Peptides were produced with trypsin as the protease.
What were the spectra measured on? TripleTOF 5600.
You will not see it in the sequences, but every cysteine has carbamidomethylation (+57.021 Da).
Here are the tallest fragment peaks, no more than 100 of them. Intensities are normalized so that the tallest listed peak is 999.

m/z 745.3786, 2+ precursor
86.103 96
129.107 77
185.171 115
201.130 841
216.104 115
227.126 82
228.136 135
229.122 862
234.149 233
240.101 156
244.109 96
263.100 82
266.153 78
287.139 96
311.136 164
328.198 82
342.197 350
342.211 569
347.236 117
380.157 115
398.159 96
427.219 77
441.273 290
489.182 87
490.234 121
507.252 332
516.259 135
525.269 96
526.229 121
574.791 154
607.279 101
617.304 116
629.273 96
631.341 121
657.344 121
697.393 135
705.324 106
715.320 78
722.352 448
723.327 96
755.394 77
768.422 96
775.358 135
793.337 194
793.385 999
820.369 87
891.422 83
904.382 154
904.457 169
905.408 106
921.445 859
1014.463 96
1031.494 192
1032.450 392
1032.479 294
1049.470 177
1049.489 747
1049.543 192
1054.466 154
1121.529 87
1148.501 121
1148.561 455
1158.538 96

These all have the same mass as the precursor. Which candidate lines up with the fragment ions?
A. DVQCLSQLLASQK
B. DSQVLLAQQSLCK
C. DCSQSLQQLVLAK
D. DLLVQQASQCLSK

D
The number of matched b and y ions is 0 for A, 1 for B, 0 for C and 14 for D.

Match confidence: 99%
Explained peaks: int(VQ) at 228.136, b2 at 229.122, y2 at 234.149, b3 at 342.197, b4 at 441.273, y4-NH3 at 490.234, y4 at 507.252, y9-H2O^2 at 516.259, y10^2 at 574.791, y5-H2O at 617.304, y11^2 at 631.341, b6 at 697.393, y6-NH3 at 705.324, y6 at 722.352, b7 at 768.422, y7 at 793.385, y8 at 921.445, y9-H2O at 1031.494, y9-NH3 at 1032.479, y9 at 1049.489, y10 at 1148.561